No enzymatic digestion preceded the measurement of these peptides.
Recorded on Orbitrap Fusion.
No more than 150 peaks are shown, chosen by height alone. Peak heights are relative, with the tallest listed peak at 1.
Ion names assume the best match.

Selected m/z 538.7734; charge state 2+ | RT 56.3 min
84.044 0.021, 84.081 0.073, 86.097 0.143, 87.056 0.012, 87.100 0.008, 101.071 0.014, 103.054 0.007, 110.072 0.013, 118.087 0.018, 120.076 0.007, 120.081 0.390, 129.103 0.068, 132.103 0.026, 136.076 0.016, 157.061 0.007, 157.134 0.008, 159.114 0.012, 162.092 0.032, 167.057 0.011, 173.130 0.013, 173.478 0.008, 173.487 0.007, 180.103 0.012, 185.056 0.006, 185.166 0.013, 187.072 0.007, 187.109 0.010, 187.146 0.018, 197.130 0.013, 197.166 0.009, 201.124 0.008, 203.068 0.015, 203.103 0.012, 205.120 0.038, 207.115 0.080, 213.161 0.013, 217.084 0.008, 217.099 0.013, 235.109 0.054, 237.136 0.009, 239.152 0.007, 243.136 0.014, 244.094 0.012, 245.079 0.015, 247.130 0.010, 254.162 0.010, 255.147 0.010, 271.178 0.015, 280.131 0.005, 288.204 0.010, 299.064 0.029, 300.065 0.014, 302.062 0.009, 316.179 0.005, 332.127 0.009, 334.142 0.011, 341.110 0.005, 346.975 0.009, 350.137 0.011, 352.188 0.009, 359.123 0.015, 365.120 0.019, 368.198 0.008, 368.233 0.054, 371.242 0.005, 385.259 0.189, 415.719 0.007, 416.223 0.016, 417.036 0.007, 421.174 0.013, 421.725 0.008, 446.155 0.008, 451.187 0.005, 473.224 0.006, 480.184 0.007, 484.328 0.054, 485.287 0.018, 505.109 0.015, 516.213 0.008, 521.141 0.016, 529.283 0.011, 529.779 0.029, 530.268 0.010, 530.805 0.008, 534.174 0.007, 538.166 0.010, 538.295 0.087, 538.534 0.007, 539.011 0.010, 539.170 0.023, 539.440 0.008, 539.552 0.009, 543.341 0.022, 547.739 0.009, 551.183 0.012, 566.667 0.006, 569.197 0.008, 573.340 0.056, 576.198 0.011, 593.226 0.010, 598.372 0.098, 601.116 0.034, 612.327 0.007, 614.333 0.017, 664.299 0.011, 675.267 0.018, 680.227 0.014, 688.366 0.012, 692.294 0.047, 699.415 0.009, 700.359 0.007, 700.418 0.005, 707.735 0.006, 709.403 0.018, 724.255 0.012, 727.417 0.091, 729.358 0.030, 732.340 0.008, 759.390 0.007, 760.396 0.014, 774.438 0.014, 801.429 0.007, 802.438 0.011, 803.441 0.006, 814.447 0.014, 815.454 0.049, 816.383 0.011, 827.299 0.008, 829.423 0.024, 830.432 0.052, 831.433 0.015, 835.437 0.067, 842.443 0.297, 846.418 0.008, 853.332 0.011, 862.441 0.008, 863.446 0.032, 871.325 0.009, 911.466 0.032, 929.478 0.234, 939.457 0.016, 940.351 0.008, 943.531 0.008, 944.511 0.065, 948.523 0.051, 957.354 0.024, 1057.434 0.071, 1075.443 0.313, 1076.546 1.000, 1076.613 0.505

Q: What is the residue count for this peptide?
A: Peptide length = 9 residues.

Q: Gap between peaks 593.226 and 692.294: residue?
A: A gap of 99.068 fits valine (V), residue mass 99.068.

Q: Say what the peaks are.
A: 132.103: y1, 288.204: y2, 385.259: y3, 484.328: y4, 598.372: y5, 727.417: y6, 842.443: y7, 421.725: y7²⁺, 929.478: y8, 235.109: b2, 350.137: b3, 593.226: b5, 692.294: b6, 473.224: b8²⁺, 271.178: y2-NH3, 368.233: y3-NH3, 709.403: y6-H2O, 911.466: y8-H2O, 217.099: b2-H2O, 332.127: b3-H2O, 576.198: b5-NH3, 675.267: b6-NH3, 207.115: a2, 664.299: a6, 530.268: p-NH3²⁺, 1076.546: p, 341.110: internal DEN-H2O, 359.123: internal DEN, 446.155: internal SDEN, 84.044: Imm-E-H2O, 86.097: Imm-L/I, 87.056: Imm-N, 120.081: Imm-F, 87.100: Imm-L/I 13C

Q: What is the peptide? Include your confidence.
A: FSDENVPRL
Confidence: 99%